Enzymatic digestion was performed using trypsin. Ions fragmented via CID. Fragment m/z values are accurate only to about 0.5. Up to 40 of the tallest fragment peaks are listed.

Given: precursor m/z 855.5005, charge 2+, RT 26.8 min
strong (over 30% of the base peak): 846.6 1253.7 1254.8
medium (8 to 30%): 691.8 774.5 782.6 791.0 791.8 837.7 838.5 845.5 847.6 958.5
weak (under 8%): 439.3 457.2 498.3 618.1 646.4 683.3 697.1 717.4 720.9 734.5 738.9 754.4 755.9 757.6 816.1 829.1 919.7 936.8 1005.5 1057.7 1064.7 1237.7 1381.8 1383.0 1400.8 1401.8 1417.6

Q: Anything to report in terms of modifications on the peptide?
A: The answer is no.

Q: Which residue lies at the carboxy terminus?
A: It is lysine (K).

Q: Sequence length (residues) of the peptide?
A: Its length is 17 residues.

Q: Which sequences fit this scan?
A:
1) EAKKPVVLAGAGINQSK (confident, 99%)

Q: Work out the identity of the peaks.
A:
646.4  y6
717.4  y7
774.5  y8
845.5  y9
958.5  y10
1057.7  y11
1253.7  y13
1381.8  y14
691.8  y14++
791.0  y16++
457.2  b4
936.8  b9
1064.7  b11
738.9  b15++
439.3  b4-H2O
734.5  b7-H2O
919.7  b9-NH3
837.7  a8
846.6  p-H2O++
1254.8  y13 isotope
1383.0  y14 isotope